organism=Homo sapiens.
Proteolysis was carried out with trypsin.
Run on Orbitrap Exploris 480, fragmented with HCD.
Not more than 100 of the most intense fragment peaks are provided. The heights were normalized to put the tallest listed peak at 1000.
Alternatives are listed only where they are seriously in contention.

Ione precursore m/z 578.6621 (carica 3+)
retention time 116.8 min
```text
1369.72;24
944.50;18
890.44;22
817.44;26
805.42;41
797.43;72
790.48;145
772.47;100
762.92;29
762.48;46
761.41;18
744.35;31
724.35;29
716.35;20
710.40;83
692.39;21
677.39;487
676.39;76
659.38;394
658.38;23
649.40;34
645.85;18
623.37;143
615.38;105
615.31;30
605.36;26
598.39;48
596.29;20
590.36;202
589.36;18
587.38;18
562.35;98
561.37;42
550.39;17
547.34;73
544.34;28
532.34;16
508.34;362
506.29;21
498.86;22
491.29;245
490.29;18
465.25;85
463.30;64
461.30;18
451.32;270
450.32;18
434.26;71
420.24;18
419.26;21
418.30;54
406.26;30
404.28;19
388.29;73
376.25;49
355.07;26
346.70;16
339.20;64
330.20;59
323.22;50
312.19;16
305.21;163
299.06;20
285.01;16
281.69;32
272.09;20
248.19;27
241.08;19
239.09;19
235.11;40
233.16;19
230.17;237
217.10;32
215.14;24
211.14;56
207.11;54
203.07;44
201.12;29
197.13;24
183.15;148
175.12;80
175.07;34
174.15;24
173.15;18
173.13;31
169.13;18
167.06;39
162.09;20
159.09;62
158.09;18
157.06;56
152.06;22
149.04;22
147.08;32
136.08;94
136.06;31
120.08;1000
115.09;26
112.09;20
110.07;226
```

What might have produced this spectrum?
[TMTpro]-WVSIFSSDGK[TMTpro]
Probability: 99%

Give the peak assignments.
120.08 Imm-F, 147.08 int. SS-CO, 157.06 int. SS-H2O, 159.09 Imm-W, 173.13 int. SI-CO, 175.07 int. SS, 201.12 int. SI, 203.07 int. SD, 207.11 int. FS-CO, 217.10 int. FS-H2O, 235.11 int. FS, 305.21 tag ion, 312.19 y3^2, 346.70 y4-H2O^2, 451.32 y1, 463.30 a1, 491.29 b1, 508.34 y2, 590.36 b2, 605.36 y3-H2O, 623.37 y3, 649.40 a3, 659.38 b3-H2O, 677.39 b3, 692.39 y4-H2O, 710.40 y4, 762.48 a4, 772.47 b4-H2O, 790.48 b4, 797.43 y5, 944.50 y6

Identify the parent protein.
Tripartite motif-containing protein 2 (TRIM2, Q9C040), residues 556 to 565.